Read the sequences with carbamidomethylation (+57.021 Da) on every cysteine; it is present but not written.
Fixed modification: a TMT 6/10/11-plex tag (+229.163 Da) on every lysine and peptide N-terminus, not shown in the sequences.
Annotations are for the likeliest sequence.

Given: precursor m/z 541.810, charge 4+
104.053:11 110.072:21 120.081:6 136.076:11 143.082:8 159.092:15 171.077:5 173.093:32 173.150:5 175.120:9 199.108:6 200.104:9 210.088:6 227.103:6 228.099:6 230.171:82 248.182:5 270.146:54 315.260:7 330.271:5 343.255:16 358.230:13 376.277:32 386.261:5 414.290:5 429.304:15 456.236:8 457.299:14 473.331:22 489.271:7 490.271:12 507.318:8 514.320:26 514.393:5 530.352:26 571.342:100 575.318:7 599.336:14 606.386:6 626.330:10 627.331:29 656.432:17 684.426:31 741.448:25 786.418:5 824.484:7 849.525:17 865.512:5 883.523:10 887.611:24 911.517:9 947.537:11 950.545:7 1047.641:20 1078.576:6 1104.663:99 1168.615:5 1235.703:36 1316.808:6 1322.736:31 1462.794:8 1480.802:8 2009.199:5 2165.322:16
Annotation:
104.053,imm. M
230.171,whole tag
315.260,a1
343.255,b1
376.277,y1
429.304,a2
457.299,b2
473.331,y2
514.320,b3
530.352,y3
571.342,b4
575.318,int GCK
656.432,a5
684.426,b5
741.448,b6
824.484,b7-H2O
887.611,y4
911.517,b8-H2O
1047.641,y5
1104.663,y6
1235.703,y7
1322.736,y8
1462.794,y10-H2O
1480.802,y10
Best match: LNGGLGTSMGCKGPK
Confidence: firm
Mods: only the fixed ones; Explained intensity: 61%; Cleavages seen: 14 of 14; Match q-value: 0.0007; Protein: UTP--glucose-1-phosphate uridylyltransferase (UGP2, Q16851); Position in protein: 113-127; Organism: Homo sapiens; Measured neutral mass: 2163.211 Da; Order not fixed by the main ion series: none

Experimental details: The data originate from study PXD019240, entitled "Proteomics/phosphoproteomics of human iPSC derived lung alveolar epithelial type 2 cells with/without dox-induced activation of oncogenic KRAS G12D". The sample material stems from Homo sapiens. Sample details: strain: iPSC line with NKX2-1 GFP and SFTPC tdTomato reporters; material: iPSC-derived alveolar epithelial type 2 cells; genotype: doxycycline-inducible KRAS G12D in AAVS1; extract: whole proteome; tmt mix: doxycycline vs vehicle. The proteins had been digested by trypsin. Acquisition instrument: Q Exactive HF-X. Peaks come from MaxQuant's processed lists, in which most multiply charged fragments are given as 1+.